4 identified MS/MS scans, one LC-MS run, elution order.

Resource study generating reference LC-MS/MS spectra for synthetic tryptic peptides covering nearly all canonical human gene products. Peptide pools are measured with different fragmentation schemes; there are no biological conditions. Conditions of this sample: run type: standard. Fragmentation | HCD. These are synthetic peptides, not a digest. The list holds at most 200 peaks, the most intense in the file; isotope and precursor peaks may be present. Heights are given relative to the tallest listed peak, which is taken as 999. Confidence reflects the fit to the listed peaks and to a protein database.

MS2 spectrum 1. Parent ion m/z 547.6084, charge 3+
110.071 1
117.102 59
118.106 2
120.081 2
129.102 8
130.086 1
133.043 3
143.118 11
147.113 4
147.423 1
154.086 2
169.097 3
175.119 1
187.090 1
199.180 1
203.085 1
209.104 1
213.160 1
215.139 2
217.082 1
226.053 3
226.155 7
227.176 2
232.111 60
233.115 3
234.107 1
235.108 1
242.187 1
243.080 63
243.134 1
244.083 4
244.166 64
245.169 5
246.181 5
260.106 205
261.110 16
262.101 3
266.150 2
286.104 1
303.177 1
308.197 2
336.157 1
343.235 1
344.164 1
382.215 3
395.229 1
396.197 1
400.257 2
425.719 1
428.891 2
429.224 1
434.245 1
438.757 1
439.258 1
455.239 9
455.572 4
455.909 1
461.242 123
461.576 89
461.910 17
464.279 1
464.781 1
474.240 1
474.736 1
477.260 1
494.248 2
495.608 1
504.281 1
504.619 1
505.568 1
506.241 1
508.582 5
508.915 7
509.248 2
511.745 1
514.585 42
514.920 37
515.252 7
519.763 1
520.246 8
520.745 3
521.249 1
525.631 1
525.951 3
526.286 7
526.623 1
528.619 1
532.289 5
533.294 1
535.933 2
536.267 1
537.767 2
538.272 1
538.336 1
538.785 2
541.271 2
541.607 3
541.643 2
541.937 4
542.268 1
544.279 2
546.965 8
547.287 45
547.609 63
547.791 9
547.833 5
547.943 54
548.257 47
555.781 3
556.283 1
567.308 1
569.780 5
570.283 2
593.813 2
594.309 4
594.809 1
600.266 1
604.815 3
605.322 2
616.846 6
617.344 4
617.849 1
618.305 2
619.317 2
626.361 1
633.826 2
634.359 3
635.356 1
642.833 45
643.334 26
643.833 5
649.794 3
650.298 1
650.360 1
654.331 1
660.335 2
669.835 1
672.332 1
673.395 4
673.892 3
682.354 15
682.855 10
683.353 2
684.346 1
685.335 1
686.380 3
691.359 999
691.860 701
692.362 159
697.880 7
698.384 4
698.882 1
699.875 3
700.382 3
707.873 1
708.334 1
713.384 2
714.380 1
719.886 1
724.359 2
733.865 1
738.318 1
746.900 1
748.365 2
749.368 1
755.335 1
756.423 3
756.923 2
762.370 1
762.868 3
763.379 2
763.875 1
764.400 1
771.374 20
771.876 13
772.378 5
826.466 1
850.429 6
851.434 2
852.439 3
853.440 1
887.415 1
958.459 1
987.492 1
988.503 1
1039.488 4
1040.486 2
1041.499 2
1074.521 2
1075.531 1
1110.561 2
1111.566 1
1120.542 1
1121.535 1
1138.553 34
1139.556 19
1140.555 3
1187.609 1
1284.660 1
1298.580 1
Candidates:
1. VC[+57.0215]PPLSHSESFGVPK (prob. 90%)
Error: +0.3 ppm; Observed mass: 1639.803 Da
Peak annotations: 691.359 (y13++) | 691.860 (y13++ M+1) | 260.106 (b2) | 692.362 (y13++ M+2) | 461.242 (y13+++) | 461.576 (y13+++ M+1) | 244.166 (y2) | 547.609 (p+++) | 232.111 (a2) | 547.943 (p+++ M+1) | 642.833 (y12++) | 514.585 (y14+++) | 514.920 (y14+++ M+1) | 643.334 (y12++ M+1) | 771.374 (y14++) | 461.910 (y13+++ M+2) | 261.110 (b2 M+1) | 682.354 (y13-H2O++) | 771.876 (y14++ M+1) | 682.855 (y13-H2O++ M+1) | 129.102 (y1-H2O) | 515.252 (y14+++ M+2) | 226.155 (y2-H2O) | 850.429 (y8) | 245.169 (y2 M+1) | 772.378 (y14++ M+2) | 643.833 (y12++ M+2) | 532.289 (internal PPLSH) | 541.937 (p-NH3+++) | 147.113 (y1) | 594.309 (y11++) | 233.115 (a2 M+1) | 634.359 (y6) | 762.868 (y14-NH3++) | 541.607 (p-H2O+++) | 649.794 (b12++) | 133.043 (imm(C(cam))) | 308.197 (internal PPL) | 428.891 (y12+++) | 851.434 (y8 M+1) | 400.257 (y4) | 619.317 (internal PPLSHS) | 633.826 (y12-H2O++) | 494.248 (y9++) | 683.353 (y13-H2O++ M+2) | 537.767 (y10++) | 1074.521 (y10) | 120.081 (imm(F)) | 987.492 (y9) | 650.298 (b12++ M+1) | 1075.531 (y10 M+1) | 538.272 (y10++ M+1) | 235.108 (internal SF) | 395.229 (internal PPLS) | 594.809 (y11++ M+1) | 654.331 (b6) | 1187.609 (y11) | 396.197 (b7++) | 1284.660 (y12) | 343.235 (y3) | 110.071 (imm(H)) | 130.086 (y1-NH3) | 1298.580 (b12) | 542.268 (p-NH3+++ M+1) | 217.082 (internal SE) | 533.294 (internal PPLSH M+1) | 429.224 (y12+++ M+1) | 988.503 (y9 M+1) | 762.370 (y14-H2O++) | 425.719 (y8++)

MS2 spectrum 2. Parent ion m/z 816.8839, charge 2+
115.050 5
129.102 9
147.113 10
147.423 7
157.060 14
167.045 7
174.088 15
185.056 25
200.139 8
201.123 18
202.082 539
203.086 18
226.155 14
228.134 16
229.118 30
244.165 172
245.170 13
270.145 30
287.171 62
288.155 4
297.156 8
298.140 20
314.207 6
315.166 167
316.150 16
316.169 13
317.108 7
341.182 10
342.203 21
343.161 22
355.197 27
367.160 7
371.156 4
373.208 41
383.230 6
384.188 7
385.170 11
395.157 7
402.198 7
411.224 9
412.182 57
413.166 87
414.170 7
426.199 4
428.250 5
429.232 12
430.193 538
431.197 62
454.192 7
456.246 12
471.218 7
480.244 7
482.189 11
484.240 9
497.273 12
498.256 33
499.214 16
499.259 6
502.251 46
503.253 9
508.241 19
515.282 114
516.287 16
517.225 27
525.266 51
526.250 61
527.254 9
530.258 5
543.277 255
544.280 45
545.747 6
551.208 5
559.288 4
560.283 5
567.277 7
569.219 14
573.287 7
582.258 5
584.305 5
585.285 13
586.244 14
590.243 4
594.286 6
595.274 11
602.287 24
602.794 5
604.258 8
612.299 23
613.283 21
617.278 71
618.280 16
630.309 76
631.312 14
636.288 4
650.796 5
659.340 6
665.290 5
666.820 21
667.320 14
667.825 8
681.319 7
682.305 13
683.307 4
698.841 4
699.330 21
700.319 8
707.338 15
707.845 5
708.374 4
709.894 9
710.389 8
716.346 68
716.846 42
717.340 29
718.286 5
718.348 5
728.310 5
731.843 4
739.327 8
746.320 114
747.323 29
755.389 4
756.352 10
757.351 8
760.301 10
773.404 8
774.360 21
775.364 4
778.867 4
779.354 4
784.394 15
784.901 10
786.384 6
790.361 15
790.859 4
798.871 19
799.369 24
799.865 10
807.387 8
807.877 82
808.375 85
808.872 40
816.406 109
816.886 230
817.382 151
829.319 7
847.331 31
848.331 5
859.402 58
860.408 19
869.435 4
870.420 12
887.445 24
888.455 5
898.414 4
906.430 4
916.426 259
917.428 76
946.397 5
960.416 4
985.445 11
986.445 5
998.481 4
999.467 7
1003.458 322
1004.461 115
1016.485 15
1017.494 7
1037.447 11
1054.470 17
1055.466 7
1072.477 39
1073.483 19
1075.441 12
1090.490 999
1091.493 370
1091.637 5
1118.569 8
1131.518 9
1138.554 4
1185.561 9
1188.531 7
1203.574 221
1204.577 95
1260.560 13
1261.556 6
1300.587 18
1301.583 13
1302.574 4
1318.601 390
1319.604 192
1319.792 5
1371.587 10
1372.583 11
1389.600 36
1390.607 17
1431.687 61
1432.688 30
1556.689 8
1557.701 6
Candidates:
1. SNIDISSGLEDEEPK (prob. 99%)
Error: +0.4 ppm; Observed mass: 1631.753 Da
Peak annotations: 1090.490 (y10) | 202.082 (b2) | 430.193 (b4) | 1318.601 (y12) | 1091.493 (y10 M+1) | 1003.458 (y9) | 916.426 (y8) | 543.277 (b5) | 816.886 (p++) | 1203.574 (y11) | 1319.604 (y12 M+1) | 244.165 (y2) | 315.166 (b3) | 817.382 (p++ M+1) | 1004.461 (y9 M+1) | 746.320 (y6) | 515.282 (a5) | 1204.577 (y11 M+1) | 413.166 (b4-NH3) | 808.375 (p-H2O++ M+1) | 807.877 (p-H2O++) | 630.309 (b6) | 917.428 (y8 M+1) | 617.278 (y5) | 716.346 (y13++) | 431.197 (b4 M+1) | 287.171 (a3) | 1431.687 (y13) | 526.250 (b5-NH3) | 859.402 (y7) | 412.182 (b4-H2O) | 525.266 (b5-H2O) | 502.251 (y4) | 544.280 (b5 M+1) | 716.846 (y13++ M+1) | 373.208 (y3) | 808.872 (p-H2O++ M+2) | 1072.477 (y10-H2O) | 1389.600 (b13) | 1432.688 (y13 M+1) | 270.145 (internal ISS-H2O) | 229.118 (internal ID) | 747.323 (y6 M+1) | 355.197 (y3-H2O) | 185.056 (b2-NH3) | 887.445 (b9) | 602.287 (y11++) | 612.299 (b6-H2O) | 343.161 (internal NID) | 699.330 (b7-H2O) | 774.360 (b8) | 342.203 (internal IDI) | 613.283 (b6-NH3) | 298.140 (b3-NH3) | 860.408 (y7 M+1) | 1073.483 (y10-H2O M+1) | 1300.587 (y12-H2O) | 201.123 (internal IS) | 203.086 (b2 M+1) | 1390.607 (b13 M+1) | 228.134 (internal NI) | 316.150 (internal DIS) | 516.287 (a5 M+1) | 618.280 (y5 M+1) | 174.088 (a2) | 1016.485 (b10) | 707.338 (y13-H2O++) | 631.312 (b6 M+1) | 226.155 (y2-H2O) | 245.170 (y2 M+1) | 1260.560 (b12) | 316.169 (b3 M+1) | 1301.583 (y12-H2O M+1) | 429.232 (internal IDIS) | 456.246 (internal NIDI) | 870.420 (b9-NH3) | 1372.583 (b13-NH3) | 985.445 (y9-H2O) | 147.113 (y1) | 1371.587 (b13-H2O) | 756.352 (b8-H2O) | 527.254 (b5-NH3 M+1) | 1185.561 (y11-H2O) | 1131.518 (b11) | 503.253 (y4 M+1) | 129.102 (y1-H2O) | 484.240 (y4-H2O) | 700.319 (b7-NH3) | 757.351 (b8-H2O M+1) | 200.139 (internal NI-CO) | 297.156 (b3-H2O) | 999.467 (b10-NH3) | 402.198 (a4) | 1017.494 (b10 M+1) | 414.170 (b4-NH3 M+1) | 1261.556 (b12 M+1) | 545.747 (y10++) | 707.845 (y13-H2O++ M+1) | 888.455 (b9 M+1) | 650.796 (y12-H2O++) | 602.794 (y11++ M+1) | 728.310 (y6-H2O) | 986.445 (y9-H2O M+1) | 869.435 (b9-H2O) | 898.414 (y8-H2O) | 288.155 (internal ISS) | 775.364 (b8 M+1) | 998.481 (b10-H2O)

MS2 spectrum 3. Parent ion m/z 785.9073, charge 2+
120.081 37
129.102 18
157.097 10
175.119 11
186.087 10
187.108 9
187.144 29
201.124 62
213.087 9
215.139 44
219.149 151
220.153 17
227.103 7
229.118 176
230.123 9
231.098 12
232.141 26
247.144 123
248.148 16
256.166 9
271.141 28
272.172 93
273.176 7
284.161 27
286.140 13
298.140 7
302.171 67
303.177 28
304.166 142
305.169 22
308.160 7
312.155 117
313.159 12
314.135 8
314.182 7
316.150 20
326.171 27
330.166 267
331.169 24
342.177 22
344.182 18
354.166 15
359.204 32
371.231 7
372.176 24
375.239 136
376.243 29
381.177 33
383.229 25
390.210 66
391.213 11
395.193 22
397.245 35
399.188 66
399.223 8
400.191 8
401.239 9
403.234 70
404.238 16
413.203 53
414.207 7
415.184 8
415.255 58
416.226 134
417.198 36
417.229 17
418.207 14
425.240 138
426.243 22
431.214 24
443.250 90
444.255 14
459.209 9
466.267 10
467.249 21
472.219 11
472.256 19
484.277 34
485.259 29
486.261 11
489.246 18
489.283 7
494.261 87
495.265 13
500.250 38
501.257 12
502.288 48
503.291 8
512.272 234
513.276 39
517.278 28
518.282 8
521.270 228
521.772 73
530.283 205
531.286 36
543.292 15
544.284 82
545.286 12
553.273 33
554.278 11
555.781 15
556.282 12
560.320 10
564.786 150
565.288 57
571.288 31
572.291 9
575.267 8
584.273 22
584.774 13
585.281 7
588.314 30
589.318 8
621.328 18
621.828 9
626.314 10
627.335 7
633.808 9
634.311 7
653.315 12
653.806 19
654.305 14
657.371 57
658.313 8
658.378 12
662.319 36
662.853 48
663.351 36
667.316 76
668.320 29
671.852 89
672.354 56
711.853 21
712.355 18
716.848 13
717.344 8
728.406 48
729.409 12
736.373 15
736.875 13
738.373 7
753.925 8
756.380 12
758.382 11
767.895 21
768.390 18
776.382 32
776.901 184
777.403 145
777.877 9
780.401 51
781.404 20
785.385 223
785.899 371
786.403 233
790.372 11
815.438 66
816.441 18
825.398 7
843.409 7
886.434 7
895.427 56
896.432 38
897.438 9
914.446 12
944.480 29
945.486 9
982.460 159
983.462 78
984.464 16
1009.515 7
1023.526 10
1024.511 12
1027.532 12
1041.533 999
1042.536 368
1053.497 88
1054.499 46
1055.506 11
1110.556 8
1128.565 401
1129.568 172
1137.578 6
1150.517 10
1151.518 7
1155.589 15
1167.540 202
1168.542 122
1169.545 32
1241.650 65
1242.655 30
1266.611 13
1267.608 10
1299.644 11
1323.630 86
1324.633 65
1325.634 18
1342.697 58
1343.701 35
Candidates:
1. VETLSPESALQGSPR (prob. 99%)
Error: +0.1 ppm; Observed mass: 1569.800 Da
Peak annotations: 1041.533 (y10) | 1128.565 (y11) | 1042.536 (y10 M+1) | 330.166 (b3) | 512.272 (b5-H2O) | 521.270 (y10++) | 530.283 (b5) | 776.901 (p-H2O++) | 229.118 (b2) | 1129.568 (y11 M+1) | 564.786 (y11++) | 777.403 (p-H2O++ M+1) | 425.240 (b4-H2O) | 416.226 (y4) | 312.155 (b3-H2O) | 272.172 (y2) | 443.250 (b4) | 671.852 (y13++) | 544.284 (y5) | 521.772 (y10++ M+1) | 302.171 (a3) | 815.438 (y8) | 1241.650 (y12) | 201.124 (a2) | 415.255 (a4) | 1342.697 (y13) | 565.288 (y11++ M+1) | 657.371 (y6) | 672.354 (y13++ M+1) | 502.288 (a5) | 662.853 (y13-H2O++) | 728.406 (y7) | 215.139 (internal TL) | 513.276 (b5-H2O M+1) | 663.351 (y13-H2O++ M+1) | 531.286 (b5 M+1) | 1343.701 (y13 M+1) | 359.204 (y3) | 1242.655 (y12 M+1) | 944.480 (y9) | 187.144 (internal TL-CO) | 326.171 (internal ETL-H2O) | 431.214 (internal ETLS) | 331.169 (b3 M+1) | 426.243 (b4-H2O M+1) | 342.177 (y3-NH3) | 621.328 (y12++) | 344.182 (internal ETL) | 816.441 (y8 M+1) | 417.229 (y4 M+1) | 555.781 (y11-H2O++) | 1155.589 (b11) | 736.373 (y14++) | 444.255 (b4 M+1) | 736.875 (y14++ M+1) | 756.380 (b7) | 914.446 (b9) | 1027.532 (b10) | 556.282 (y11-H2O++ M+1) | 729.409 (y7 M+1) | 231.098 (internal ET) | 1024.511 (y10-NH3) | 313.159 (b3-H2O M+1) | 545.286 (y5 M+1) | 658.378 (y6 M+1) | 1299.644 (b13) | 175.119 (y1) | 1023.526 (y10-H2O) | 186.087 (internal QG) | 626.314 (internal PESALQ) | 945.486 (y9 M+1) | 213.087 (internal ET-H2O) | 621.828 (y12++ M+1) | 230.123 (b2 M+1) | 1110.556 (y11-H2O) | 399.223 (internal TLSP) | 314.135 (internal SPE) | 503.291 (a5 M+1) | 227.103 (internal PE) | 825.398 (b8-H2O) | 627.335 (b6) | 273.176 (y2 M+1) | 738.373 (b7-H2O) | 1009.515 (b10-H2O) | 843.409 (b8) | 1137.578 (b11-H2O)
Probably mixed in: FVGVNASDINYSAGR, charge 2, m/z 785.39; its peaks: 232.141 (y2) | 247.144 (b2) | 303.177 (y3) | 304.166 (b3) | 390.210 (y4) | 403.234 (b4) | 517.278 (b5) | 553.273 (y5) | 588.314 (b6) | 667.316 (y6) | 780.401 (y7) | 790.372 (b8) | 895.427 (y8) | 982.460 (y9) | 1053.497 (y10) | 1167.540 (y11) | 1266.611 (y12) | 1323.630 (y13)

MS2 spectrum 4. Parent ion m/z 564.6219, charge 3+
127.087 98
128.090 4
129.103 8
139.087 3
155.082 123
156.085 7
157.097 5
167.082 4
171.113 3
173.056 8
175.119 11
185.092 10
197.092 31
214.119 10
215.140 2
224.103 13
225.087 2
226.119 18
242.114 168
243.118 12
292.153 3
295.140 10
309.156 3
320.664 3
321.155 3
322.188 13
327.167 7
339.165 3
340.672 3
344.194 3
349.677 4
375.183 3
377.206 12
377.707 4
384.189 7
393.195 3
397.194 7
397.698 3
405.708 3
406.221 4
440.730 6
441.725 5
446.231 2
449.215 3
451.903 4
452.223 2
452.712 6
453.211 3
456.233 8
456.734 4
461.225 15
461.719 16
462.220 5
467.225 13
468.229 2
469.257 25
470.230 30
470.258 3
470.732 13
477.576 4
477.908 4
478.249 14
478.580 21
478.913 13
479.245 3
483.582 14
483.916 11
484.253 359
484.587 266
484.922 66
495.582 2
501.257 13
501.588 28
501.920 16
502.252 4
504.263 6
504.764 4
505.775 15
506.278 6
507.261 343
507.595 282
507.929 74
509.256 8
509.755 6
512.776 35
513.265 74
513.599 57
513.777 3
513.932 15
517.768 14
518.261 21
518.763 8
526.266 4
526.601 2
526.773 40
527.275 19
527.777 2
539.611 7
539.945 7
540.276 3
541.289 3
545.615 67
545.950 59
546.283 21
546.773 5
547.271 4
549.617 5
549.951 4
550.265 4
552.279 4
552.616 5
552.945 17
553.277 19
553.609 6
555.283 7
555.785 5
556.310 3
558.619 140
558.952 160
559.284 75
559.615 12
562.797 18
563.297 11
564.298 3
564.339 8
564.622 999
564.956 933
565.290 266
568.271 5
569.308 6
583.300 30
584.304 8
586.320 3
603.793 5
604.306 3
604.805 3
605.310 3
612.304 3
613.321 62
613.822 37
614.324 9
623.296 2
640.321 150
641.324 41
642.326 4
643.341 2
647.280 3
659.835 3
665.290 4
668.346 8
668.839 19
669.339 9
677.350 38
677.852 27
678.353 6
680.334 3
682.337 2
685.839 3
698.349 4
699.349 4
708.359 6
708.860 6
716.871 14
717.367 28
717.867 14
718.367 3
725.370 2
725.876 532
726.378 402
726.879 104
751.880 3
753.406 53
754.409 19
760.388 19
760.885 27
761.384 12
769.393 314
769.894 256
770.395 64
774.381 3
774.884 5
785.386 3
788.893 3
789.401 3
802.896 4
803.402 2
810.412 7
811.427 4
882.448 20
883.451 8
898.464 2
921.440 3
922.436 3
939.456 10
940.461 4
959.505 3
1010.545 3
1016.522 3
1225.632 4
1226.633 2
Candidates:
1. GPSPQTNKELGNFFR (prob. 99%)
Error: +0.7 ppm; Observed mass: 1690.844 Da
Peak annotations: 564.622 (p+++) | 564.956 (p+++ M+1) | 725.876 (y12++) | 726.378 (y12++ M+1) | 484.253 (y12+++) | 769.393 (y13++) | 484.587 (y12+++ M+1) | 565.290 (y4-H2O) | 769.894 (y13++ M+1) | 242.114 (b3) | 558.952 (p-NH3+++) | 640.321 (y5) | 558.619 (p-H2O+++) | 155.082 (b2) | 726.879 (y12++ M+2) | 127.087 (a2) | 559.284 (p-NH3+++ M+1) | 513.265 (y13+++) | 545.615 (y14+++) | 484.922 (y12+++ M+2) | 770.395 (y13++ M+2) | 613.321 (y10++) | 545.950 (y14+++ M+1) | 513.599 (y13+++ M+1) | 753.406 (y6) | 641.324 (y5 M+1) | 526.773 (b10++) | 677.350 (y11++) | 613.822 (y10++ M+1) | 583.300 (y4) | 470.230 (b9++) | 717.367 (y12-NH3++) | 677.852 (y11++ M+1) | 760.885 (y13-NH3++) | 469.257 (y3) | 518.261 (b10-NH3++) | 546.283 (y14+++ M+2) | 882.448 (y7) | 760.388 (y13-H2O++) | 668.839 (y11-NH3++) | 527.275 (b10++ M+1) | 754.409 (y6 M+1) | 562.797 (y9++) | 226.119 (internal PQ) | 461.719 (b9-NH3++) | 461.225 (b9-H2O++) | 505.775 (y8++) | 513.932 (y13+++ M+2) | 716.871 (y12-H2O++) | 517.768 (b10-H2O++) | 717.867 (y12-NH3++ M+1) | 470.732 (b9++ M+1) | 467.225 (b5) | 322.188 (y2) | 224.103 (b3-H2O) | 243.118 (b3 M+1) | 761.384 (y13-NH3++ M+1) | 377.206 (y6++) | 559.615 (p-NH3+++ M+2) | 563.297 (y9++ M+1) | 175.119 (y1) | 185.092 (internal PS) | 939.456 (b9) | 214.119 (a3) | 669.339 (y11-NH3++ M+1) | 614.324 (y10++ M+2) | 518.763 (b10-NH3++ M+1) | 883.451 (y7 M+1) | 584.304 (y4 M+1) | 668.346 (y11-H2O++) | 555.283 (b11++) | 327.167 (internal PQT) | 156.085 (b2 M+1) | 810.412 (b8) | 397.194 (b8-NH3++) | 569.308 (internal PQTNK) | 506.278 (y8++ M+1) | 678.353 (y11++ M+2) | 546.773 (b11-NH3++) | 462.220 (b9-NH3++ M+1) | 157.097 (internal PS-CO) | 568.271 (b6) | 441.725 (y7++) | 603.793 (b12-NH3++) | 555.785 (b11++ M+1) | 665.290 (b7-NH3) | 1225.632 (y10) | 698.349 (internal PQTNKE) | 377.707 (y6++ M+1) | 167.082 (internal PS-H2O) | 550.265 (b6-H2O) | 642.326 (y5 M+2) | 128.090 (a2 M+1) | 547.271 (b11-NH3++ M+1) | 699.349 (internal PQTNKE M+1) | 940.461 (b9 M+1) | 309.156 (internal PQT-H2O) | 321.155 (b4-H2O) | 922.436 (b9-NH3) | 604.805 (y10-NH3++) | 292.153 (y4++) | 612.304 (b12++) | 397.698 (b8-NH3++ M+1) | 344.194 (internal TNK) | 540.276 (a6) | 470.258 (y3 M+1) | 921.440 (b9-H2O) | 718.367 (y12-NH3++ M+2) | 605.310 (y10-NH3++ M+1) | 339.165 (b4) | 320.664 (y5++) | 449.215 (b5-H2O) | 171.113 (internal LG) | 405.708 (b8++) | 1010.545 (y8) | 685.839 (b13++) | 527.777 (b10++ M+2) | 623.296 (y5-NH3) | 468.229 (b5 M+1) | 1226.633 (y10 M+1)